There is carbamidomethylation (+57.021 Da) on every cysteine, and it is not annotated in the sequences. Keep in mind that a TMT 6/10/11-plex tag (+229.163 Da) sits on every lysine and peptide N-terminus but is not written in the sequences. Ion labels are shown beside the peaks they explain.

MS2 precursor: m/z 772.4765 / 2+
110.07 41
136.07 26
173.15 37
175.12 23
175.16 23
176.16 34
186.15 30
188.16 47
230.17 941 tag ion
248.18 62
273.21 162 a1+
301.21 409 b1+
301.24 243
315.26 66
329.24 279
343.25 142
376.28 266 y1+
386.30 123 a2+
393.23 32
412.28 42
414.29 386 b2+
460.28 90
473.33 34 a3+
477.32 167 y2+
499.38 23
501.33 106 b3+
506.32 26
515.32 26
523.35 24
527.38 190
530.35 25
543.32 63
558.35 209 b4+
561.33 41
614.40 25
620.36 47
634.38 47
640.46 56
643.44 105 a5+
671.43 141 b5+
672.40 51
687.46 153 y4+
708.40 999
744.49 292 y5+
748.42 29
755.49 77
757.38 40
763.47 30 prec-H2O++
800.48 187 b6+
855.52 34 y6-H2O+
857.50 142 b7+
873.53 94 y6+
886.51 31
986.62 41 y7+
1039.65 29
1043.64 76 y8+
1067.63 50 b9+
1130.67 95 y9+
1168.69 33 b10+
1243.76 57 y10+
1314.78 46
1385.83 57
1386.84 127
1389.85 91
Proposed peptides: {"AISGLEGPLTK": "near certain, 99%"}
Calculated mass: 1542.9387 Da
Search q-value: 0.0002
Protein match: RNA-binding protein 27 (Rbm27, Q5SFM8)
Species: Mus musculus

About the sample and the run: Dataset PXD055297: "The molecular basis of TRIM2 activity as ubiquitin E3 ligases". Species in the dataset: Homo sapiens and Mus musculus. Proteins were digested with trypsin. Tandem mass spectra were obtained by HCD.